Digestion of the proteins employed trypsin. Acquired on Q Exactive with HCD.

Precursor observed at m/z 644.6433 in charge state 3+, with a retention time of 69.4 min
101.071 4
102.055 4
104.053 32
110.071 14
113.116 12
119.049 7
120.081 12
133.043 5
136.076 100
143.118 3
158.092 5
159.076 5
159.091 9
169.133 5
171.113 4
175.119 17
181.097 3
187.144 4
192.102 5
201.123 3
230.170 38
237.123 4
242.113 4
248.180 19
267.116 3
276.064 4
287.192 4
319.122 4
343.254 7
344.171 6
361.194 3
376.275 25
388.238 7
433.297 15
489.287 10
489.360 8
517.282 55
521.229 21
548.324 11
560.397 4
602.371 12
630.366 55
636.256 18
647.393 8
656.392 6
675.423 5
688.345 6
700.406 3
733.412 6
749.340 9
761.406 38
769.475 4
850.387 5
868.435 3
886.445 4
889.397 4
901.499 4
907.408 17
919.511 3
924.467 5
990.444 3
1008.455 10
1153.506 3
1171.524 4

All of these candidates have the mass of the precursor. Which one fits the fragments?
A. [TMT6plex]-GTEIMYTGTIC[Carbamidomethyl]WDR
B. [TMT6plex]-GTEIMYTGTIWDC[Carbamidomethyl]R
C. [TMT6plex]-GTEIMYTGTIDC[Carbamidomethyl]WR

[TMT6plex]-GTEIMYTGTIDC[Carbamidomethyl]WR, candidate C.

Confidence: very high
Annotation: {"immonium E": 102.055, "immonium M": 104.053, "immonium C(cam)": 133.043, "immonium Y": 136.076, "y1-NH3": 158.092, "TG internal": 159.076, "immonium W": 159.091, "y1": 175.119, "tag ion": 230.170, "DC[Carbamidomethyl] internal": 276.064, "b1": 287.192, "y2-NH3": 344.171, "y2": 361.194, "b2": 388.238, "a3": 489.287, "b3": 517.282, "y3": 521.229, "a4": 602.371, "b4": 630.366, "y4": 636.256, "a5": 733.412, "y5": 749.340, "b5": 761.406, "y6": 850.387, "y7-H2O": 889.397, "y7": 907.408, "b6": 924.467, "y8-H2O": 990.444, "y8": 1008.455, "y9-H2O": 1153.506, "y9": 1171.524}